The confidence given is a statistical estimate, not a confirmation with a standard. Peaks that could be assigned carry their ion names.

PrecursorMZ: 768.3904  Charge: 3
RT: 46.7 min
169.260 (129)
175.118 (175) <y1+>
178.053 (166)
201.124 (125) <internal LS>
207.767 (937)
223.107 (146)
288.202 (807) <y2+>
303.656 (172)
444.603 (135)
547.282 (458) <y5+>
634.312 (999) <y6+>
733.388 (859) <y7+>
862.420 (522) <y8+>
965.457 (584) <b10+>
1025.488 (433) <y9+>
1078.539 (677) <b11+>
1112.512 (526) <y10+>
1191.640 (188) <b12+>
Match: LEELGGHSAALLSYEVSGSDLR
Est. probability: 90%
Modifications: none | Chemical formula: C99H159N27O36 | Calculated monoisotopic mass: 2302.1441 Da | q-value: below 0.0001 | Protein's organism: Amycolatopsis mediterranei | Precursor neutral mass: 2302.149 Da | Order taken from the database: L1-A10, G18-D20

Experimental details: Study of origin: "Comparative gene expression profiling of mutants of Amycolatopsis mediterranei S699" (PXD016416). This sample is of Amycolatopsis mediterranei S699 origin. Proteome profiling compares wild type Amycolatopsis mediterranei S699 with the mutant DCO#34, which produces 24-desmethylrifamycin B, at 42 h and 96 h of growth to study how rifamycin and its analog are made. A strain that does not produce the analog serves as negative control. The digesting enzyme was trypsin. Instrument | Q Exactive.